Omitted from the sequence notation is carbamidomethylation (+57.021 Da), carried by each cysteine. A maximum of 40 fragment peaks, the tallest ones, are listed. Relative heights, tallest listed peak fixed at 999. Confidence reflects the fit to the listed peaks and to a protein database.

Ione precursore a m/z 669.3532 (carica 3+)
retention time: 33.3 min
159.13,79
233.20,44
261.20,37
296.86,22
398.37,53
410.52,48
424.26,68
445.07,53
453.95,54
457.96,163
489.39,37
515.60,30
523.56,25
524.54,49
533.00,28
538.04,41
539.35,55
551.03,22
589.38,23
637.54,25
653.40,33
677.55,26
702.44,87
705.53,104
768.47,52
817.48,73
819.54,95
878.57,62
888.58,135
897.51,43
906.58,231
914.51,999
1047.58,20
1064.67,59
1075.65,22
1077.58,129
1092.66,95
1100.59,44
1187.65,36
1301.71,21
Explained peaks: 489.39 is y4, 702.44 is y6, 817.48 is y7, 914.51 is y8, 457.96 is y8²⁺, 1100.59 is y9, 551.03 is y9²⁺, 1187.65 is y10, 1301.71 is y11, 398.37 is b3, 296.86 is b5²⁺, 705.53 is b6, 819.54 is b7, 410.52 is b7²⁺, 906.58 is b8, 453.95 is b8²⁺, 1092.66 is b9, 897.51 is y8-NH3, 888.58 is b8-H2O, 1075.65 is b9-NH3, 538.04 is b9-H2O²⁺, 677.55 is a6, 159.13 is imm. W
Sequence: QRLPPLNSWPDNVNLDK (secure, 99%)
Modified residues: none; Theoretical neutral mass: 2005.0381 Da; Backbone bonds with an ion: 9 of 16; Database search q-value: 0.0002; Observed mass: 2005.038 Da; Order not fixed by the main ion series: Q1-L3, N12-V13, N14-K17

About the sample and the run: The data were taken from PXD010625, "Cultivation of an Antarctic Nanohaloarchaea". Sample conditions: run type: fraction series; organism: Candidatus Nanohaloarchaeum antarcticus with Halorubrum lacusprofundi (enrichment co-culture); material: cells (whole cell protein extract); extract: SDS-PAGE gel slice, in-gel trypsin digest; fraction: gel slice 95-175 kDa. Proteins were cut into peptides with trypsin. Recorded on Orbitrap Fusion Lumos. Fragments were measured at unit resolution, so match them within 0.5 m/z.